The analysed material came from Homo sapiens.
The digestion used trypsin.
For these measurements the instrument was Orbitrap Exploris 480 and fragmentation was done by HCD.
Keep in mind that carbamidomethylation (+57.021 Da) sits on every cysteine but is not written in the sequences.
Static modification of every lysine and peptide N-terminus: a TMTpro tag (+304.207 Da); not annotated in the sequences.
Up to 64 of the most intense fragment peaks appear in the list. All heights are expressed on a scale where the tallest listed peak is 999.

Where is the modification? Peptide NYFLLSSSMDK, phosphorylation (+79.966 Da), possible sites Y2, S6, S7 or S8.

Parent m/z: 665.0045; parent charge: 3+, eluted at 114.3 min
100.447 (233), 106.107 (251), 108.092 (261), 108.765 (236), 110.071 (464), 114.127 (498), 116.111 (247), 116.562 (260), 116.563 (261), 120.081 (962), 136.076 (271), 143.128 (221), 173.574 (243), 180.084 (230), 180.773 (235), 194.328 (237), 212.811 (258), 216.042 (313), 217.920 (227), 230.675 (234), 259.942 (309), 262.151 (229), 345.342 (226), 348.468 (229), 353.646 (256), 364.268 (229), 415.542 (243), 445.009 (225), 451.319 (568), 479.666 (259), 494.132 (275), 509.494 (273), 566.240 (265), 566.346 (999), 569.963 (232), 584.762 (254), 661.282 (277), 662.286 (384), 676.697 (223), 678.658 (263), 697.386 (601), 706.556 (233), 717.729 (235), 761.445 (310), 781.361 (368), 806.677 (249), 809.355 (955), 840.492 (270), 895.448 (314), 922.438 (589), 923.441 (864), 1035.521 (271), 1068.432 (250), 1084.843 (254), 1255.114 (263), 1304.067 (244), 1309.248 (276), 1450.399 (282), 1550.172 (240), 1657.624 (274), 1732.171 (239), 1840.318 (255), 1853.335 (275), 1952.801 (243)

Ion(s) b2 at 662.286, b3 at 809.355 and b4 at 922.438: match for Y2, no match for S6. b2 at 662.286, b3 at 809.355 and b4 at 922.438: consistent with Y2, not with S7. The assignment to Y2 agrees with b2 at 662.286, b3 at 809.355 and b4 at 922.438, while the assignment to S8 does not. The modified site is Y2, giving NY[Phospho]FLLSSSMDK.

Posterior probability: 0.99
Ions assigned: 566.346 y2; 120.081 imm F; 809.355 b3; 697.386 y3; 922.438 b4; 451.319 y1; 662.286 b2; 781.361 a3; 216.042 imm Y(ph); 1035.521 b5; 136.076 imm Y